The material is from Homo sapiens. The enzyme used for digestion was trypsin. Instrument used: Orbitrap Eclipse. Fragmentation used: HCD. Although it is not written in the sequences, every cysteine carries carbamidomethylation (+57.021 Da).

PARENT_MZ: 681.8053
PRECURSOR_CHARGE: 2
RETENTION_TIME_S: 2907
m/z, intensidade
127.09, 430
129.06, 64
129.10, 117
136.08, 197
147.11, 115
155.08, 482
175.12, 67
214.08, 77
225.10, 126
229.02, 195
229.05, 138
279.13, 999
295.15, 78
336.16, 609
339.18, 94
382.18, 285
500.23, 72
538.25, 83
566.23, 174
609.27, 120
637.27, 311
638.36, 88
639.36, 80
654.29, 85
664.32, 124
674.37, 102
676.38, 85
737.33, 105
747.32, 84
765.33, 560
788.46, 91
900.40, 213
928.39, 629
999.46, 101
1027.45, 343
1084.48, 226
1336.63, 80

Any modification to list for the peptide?
No, none to report.

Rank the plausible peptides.
DGGAQHAQYVGPY
ID confidence: confident

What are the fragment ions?
127.09 -> int. GP-CO | 129.06 -> int. GA | 136.08 -> Y immonium | 155.08 -> int. GP | 279.13 -> y2 | 336.16 -> y3 | 500.23 -> int. HAQY | 566.23 -> b6 | 609.27 -> a7 | 637.27 -> b7 | 737.33 -> a8 | 747.32 -> b8-H2O | 765.33 -> b8 | 900.40 -> a9 | 928.39 -> b9 | 999.46 -> a10 | 1027.45 -> b10 | 1084.48 -> b11

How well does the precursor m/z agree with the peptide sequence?
Referenced to the computed m/z of 681.8073, the error is -2.9 ppm.

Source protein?
Serine/threonine-protein kinase BRSK2 (BRSK2, Q8IWQ3), residues 7 to 19.